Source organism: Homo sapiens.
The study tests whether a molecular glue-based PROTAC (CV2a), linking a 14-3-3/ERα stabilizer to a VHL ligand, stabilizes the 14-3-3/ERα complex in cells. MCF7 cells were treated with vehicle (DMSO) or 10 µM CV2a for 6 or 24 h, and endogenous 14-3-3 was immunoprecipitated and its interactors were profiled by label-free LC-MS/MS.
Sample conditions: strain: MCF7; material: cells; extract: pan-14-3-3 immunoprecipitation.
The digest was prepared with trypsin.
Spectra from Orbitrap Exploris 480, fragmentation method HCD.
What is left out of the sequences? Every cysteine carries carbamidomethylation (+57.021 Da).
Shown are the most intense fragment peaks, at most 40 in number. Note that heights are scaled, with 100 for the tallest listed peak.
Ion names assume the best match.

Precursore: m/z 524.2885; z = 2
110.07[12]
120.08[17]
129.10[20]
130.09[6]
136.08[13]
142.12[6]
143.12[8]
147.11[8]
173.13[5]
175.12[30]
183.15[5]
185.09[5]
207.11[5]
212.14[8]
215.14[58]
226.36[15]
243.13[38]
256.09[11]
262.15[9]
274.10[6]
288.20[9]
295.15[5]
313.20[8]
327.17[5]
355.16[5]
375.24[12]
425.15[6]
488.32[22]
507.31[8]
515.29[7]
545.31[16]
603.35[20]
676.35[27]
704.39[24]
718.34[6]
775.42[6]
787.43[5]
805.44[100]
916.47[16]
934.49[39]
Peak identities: 175.12 y1 +R, 262.15 y2 +S, 375.24 y3 +I, 488.32 y4 +I, 603.35 y5 +D, 704.39 y6 +T, 805.44 y7 +T, 934.49 y8 +E, 243.13 b2 +IE, 787.43 y7-H2O, 916.47 y8-H2O, 215.14 a2, 515.29 precursor-H2O++
ID: IETTDIISR
Estimated confidence: 0.99
Modifications: none
Chemical formula: C44H78N12O17
Calculated monoisotopic mass: 1046.5608 Da
Intensity explained: 60%
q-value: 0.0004
Organism: Homo sapiens
Termini: one end was not made by the enzyme